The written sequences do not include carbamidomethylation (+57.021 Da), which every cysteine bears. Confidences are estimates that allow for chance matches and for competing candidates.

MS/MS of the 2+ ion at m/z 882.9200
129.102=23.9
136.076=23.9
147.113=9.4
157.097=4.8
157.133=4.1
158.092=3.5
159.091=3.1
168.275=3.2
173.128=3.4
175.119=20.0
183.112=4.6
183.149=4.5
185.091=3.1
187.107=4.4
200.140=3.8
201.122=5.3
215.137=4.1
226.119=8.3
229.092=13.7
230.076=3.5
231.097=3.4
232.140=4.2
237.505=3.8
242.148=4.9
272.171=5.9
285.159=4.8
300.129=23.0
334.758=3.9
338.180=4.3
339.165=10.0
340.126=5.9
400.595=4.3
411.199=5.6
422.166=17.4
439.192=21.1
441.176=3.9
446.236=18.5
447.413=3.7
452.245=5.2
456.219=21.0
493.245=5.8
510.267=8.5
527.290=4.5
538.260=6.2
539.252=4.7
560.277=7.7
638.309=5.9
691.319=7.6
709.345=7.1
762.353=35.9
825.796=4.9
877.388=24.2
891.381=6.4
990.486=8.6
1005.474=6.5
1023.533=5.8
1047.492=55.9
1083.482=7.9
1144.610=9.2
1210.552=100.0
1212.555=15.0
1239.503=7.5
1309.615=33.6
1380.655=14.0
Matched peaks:
y1: 175.119
y4: 446.236
y5: 560.277
y6: 691.319
y7: 762.353
y8: 877.388
y8++: 439.192
y10: 1047.492
y11: 1210.552
y12: 1309.615
y13: 1380.655
b2: 157.097
b5: 456.219
y1-NH3: 158.092
b6-NH3: 538.260
a2: 129.102
internal-PS: 185.091
internal-NN: 229.092
internal-NNA: 300.129
Imm-Y: 136.076
Proposed peptide: GVNNAVYGIDAMNPSSR (prob. 0.99)
Modified residues: none | Matched intensity: 64% | Cleavages seen: 11 of 16

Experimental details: Species sampled: Homo sapiens. Recorded for this sample: material: colon mucosa biopsy (sigmoid); clinical group: ulcerative colitis (non-inflamed tissue); method: nanoLC C18, Q Exactive Plus, positive DDA, label-free. Fragmentation: HCD.